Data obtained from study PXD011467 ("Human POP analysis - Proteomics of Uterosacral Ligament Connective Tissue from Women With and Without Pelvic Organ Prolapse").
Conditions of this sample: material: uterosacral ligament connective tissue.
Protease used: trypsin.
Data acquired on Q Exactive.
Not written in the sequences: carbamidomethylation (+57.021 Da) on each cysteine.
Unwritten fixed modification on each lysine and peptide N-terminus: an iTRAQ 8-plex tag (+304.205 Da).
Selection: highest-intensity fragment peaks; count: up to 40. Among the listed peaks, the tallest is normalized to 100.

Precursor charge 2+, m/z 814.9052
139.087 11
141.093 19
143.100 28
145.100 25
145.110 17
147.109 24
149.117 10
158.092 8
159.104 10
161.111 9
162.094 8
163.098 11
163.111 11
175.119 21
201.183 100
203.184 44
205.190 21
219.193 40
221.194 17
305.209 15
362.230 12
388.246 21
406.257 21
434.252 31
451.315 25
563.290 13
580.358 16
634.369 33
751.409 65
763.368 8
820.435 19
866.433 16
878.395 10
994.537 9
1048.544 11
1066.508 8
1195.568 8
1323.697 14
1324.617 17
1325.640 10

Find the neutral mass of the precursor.
Using (m/z − 1.00728) × 2, the mass is 1627.796 Da.

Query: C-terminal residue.
It is arginine (R).

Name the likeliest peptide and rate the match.
EEAEN[Deamidated]TLQSFR
Certainty: 99%
Close rivals: none

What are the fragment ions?
y_1 (175.119) | y_6 (751.409) | y_7 (866.433) | y_9 (1066.508) | y_10 (1195.568) | b_1 (434.252) | b_2 (563.290) | b_4 (763.368) | b_5 (878.395) | y_1-17 (158.092) | a_1 (406.257) | intact tag (305.209)

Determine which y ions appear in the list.
y1, y6, y7, y9 and y10.

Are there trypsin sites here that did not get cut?
Missed cleavages: none.

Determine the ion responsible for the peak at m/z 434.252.
The peak at m/z 434.252 comes from b_1, that is, the first residue (E), charge 1+.

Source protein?
Vimentin (VIM, P08670), residues 197 to 207.